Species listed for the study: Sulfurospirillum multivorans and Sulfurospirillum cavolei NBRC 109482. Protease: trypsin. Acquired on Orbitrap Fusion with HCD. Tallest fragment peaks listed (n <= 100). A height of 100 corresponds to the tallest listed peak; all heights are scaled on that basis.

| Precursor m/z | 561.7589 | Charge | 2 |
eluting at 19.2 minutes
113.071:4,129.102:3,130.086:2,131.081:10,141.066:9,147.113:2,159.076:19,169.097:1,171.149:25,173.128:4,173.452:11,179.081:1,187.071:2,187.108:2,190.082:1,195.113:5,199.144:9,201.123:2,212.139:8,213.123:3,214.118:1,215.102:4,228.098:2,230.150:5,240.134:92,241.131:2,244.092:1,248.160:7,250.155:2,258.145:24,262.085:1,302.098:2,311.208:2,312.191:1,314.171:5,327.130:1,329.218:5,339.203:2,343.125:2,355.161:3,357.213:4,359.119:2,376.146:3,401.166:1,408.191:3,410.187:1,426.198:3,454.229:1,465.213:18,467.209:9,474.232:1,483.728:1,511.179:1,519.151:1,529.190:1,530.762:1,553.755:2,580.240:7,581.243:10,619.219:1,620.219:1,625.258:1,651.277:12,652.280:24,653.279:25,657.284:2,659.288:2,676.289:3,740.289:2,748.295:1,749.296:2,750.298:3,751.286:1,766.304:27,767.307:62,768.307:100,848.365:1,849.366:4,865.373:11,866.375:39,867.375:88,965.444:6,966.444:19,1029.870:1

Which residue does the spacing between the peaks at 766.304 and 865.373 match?
The step is 99.069; valine (V) has residue mass 99.068 and matches it.

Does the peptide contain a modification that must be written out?
Yes - carbamidomethylation on C9.

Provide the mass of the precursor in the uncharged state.
Neutral mass = 2 × (m/z − 1.00728) = 1121.503 Da.

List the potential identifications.
GTVVDADGC(+57.02)TK, 99%

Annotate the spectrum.
- 129.102: y1-H2O
- 130.086: y1-NH3
- 131.081: a2
- 141.066: b2-H2O
- 147.113: y1
- 159.076: b2
- 230.150: a3
- 240.134: b3-H2O
- 244.092: ADG internal
- 248.160: y2
- 258.145: b3
- 302.098: DAD internal
- 314.171: VVD internal
- 329.218: a4
- 339.203: b4-H2O
- 357.213: b4
- 359.119: DADG internal
- 401.166: VDAD internal
- 408.191: y3
- 454.229: b5-H2O
- 465.213: y4
- 580.240: y5
- 651.277: y6
- 748.295: y7-H2O
- 766.304: y7
- 865.373: y8

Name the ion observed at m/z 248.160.
Ion y2 is the peak at m/z 248.160: the last 2 residues (TK), charge 1+.

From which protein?
Flagellar motor protein MotB (CFH80_09000, A0A2D3W6Y4, Sulfurospirillum cavolei), residues 216 to 226 (other genes whose proteins hold it: 1).